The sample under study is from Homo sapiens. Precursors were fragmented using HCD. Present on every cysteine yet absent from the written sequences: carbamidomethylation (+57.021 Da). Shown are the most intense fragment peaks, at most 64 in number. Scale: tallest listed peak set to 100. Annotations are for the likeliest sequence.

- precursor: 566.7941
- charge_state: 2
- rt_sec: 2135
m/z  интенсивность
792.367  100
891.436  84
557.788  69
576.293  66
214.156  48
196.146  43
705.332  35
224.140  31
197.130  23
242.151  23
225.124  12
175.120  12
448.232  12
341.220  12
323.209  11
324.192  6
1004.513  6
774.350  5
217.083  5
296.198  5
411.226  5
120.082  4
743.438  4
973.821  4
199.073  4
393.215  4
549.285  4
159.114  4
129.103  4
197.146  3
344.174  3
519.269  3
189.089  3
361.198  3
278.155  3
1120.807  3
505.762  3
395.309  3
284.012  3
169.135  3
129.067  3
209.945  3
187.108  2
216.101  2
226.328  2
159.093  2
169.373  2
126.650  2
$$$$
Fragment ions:
175.120,y1+
361.198,y2+
448.232,y3+
519.269,y4+
576.293,y5+
705.332,y6+
792.367,y7+
891.436,y8+
1004.513,y9+
242.151,b2+
341.220,b3+
344.174,y2-NH3+
774.350,y7-H2O+
224.140,b2-H2O+
225.124,b2-NH3+
323.209,b3-H2O+
324.192,b3-NH3+
411.226,b4-NH3+
214.156,a2+
557.788,prec-H2O++
129.067,internal GA
159.114,internal VS-CO
187.108,internal VS
189.089,internal SE-CO
199.073,internal SE-H2O
217.083,internal SE
159.093,imm(W)
Proposed peptide: QLVSEGASWR
P(correct): 99%
Lower-ranked matches: n/a
PTMs: none
Calculated mass: 1131.5673 Da
Precursor error: +5.6 ppm
Explained intensity: 82%
Protein match: Protein FAM53C (FAM53C, Q9NYF3)
Neutral mass: 1131.574 Da
Stretches of unproven order: none